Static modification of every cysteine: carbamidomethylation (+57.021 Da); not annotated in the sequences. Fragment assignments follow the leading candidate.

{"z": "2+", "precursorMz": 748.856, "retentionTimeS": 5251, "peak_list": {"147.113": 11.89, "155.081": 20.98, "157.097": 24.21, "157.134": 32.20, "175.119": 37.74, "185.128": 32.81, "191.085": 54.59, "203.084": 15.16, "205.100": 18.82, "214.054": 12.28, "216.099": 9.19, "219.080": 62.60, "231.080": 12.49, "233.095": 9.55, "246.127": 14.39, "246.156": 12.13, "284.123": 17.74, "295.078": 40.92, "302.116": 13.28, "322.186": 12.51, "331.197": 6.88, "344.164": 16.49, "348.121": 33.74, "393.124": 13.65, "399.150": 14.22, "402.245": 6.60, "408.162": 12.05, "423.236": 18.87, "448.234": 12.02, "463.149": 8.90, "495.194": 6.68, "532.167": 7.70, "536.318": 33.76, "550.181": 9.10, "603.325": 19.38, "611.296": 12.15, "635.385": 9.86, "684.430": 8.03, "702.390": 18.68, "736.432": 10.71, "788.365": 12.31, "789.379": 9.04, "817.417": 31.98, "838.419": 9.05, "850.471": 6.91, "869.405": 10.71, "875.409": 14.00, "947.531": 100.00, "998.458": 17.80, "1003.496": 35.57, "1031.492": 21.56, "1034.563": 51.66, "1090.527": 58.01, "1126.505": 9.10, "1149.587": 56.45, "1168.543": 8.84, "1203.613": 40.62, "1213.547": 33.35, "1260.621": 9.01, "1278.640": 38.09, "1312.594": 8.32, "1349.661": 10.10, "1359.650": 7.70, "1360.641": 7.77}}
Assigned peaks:
y1 175.119
y2 322.186
y3 423.236
y4 536.318
y5 635.385
y6 736.432
y7 850.471
y8 947.531
y9 1034.563
y10 1149.587
y11 1278.640
y12 1349.661
b2 219.080
b3 348.121
b4 463.149
b5 550.181
y11-H2O 1260.621
b2-CH4SO 155.081
b3-CH4SO 284.123
b4-CH4SO 399.150
b5-H2O 532.167
a2 191.085
int. NT 216.099
Interpretation: M(ox)AEDSPNTVLTFR
Match confidence: 0.99
Modifications: oxidation on M1
Monoisotopic mass: 1495.6977 Da
Explained intensity: 47%
Cleavages seen: 12 of 12
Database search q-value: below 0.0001
From protein: Aldehyde oxidase 3 (Aox3, Q5QE80)
Organism: Rattus norvegicus
Precursor neutral mass: 1495.697 Da
Stretches of unproven order: none
Further peaks fit a co-eluting peptide: M(ox)M(ox)LSWDVSNGVAR [z=2] - y2 246.156, b2 295.078, y4 402.245, b3 408.162, b4 495.194, y7 702.390, y8 817.417, y9 1003.496, y10 1090.527, y11 1203.613

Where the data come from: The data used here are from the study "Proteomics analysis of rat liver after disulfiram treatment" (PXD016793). In terms of species, the sample is from Rattus norvegicus. enzyme=trypsin. Measured on Q Exactive (HCD).